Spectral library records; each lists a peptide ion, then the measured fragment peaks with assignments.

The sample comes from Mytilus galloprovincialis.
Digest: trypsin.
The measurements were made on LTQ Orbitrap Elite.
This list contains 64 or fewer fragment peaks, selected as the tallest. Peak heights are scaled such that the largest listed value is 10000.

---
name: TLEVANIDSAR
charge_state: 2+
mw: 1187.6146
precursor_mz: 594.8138
mz_array: [101.071,102.055,110.071,120.081,129.102,136.076,141.103,142.123,147.113,158.092,169.061,169.134,171.077,173.092,175.119,182.093,183.113,186.087,186.124,187.144,199.071,200.139,201.123,204.135,215.139,216.099,228.135,229.119,230.170,243.135,251.247,253.254,255.249,255.261,256.093,257.255,259.262,259.274,261.269,269.925,282.145,285.157,285.228,316.162,318.177,333.188,343.161,344.182,376.276,414.199,431.188,448.216,489.360,561.300,587.483,658.317,675.344,707.916,746.380,822.551,845.449,974.488,1163.647,1177.169]
intensity_array: [851,468,723,460,585,754,421,429,281,721,285,274,251,221,1620,317,400,578,251,10000,522,556,1082,363,2678,366,340,288,979,424,701,596,761,558,236,848,515,892,981,192,348,438,1202,313,256,1780,419,665,665,335,301,606,203,356,219,290,879,215,1888,213,1323,1680,268,292]
assignment: [null,"Imm-E",null,null,null,null,null,null,null,"y1-NH3",null,null,null,null,"y1",null,null,"int. AN",null,"a2",null,"int. NI-CO","int. EV-CO",null,"b2",null,"int. NI","int. EV",null,"int. LE",null,null,null,null,null,null,null,null,null,null,null,"int. VAN",null,"y3-NH3",null,"y3","int. NID","b3",null,"int. EVAN","y4-NH3","y4",null,"y5",null,"y6-NH3","y6",null,"y7",null,"y8","y9",null,null]
Reliability: 99%